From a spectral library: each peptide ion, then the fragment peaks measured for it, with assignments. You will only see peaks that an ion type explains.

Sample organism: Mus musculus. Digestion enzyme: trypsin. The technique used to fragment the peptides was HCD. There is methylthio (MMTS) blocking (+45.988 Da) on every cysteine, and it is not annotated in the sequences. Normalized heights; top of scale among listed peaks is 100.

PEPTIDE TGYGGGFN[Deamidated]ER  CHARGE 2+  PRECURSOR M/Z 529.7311
159.076 (11) b2
175.119 (14) y1
304.162 (44) y2
450.697 (8) y8²⁺
623.278 (10) y5
680.299 (25) y6
737.322 (100) y7
900.385 (23) y8
957.405 (12) y9
Estimated confidence: very strong, 98%

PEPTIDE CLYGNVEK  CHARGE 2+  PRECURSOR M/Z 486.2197
147.113 (5) y1
235.093 (100) a2
258.145 (5) y2-H2O
263.088 (15) b2
271.140 (3) GNV internal
276.156 (8) y2
335.135 (10) YGN internal
355.180 (3) y6²⁺
357.213 (1) y3-H2O
375.224 (5) y3
400.183 (2) GNVE internal
434.204 (4) YGNV internal
448.221 (1) LYGN internal
489.267 (5) y4
546.288 (34) y5
691.342 (2) y6-H2O
692.326 (2) y6-NH3
709.352 (93) y6
822.436 (5) y7
Estimated confidence: very strong, 99%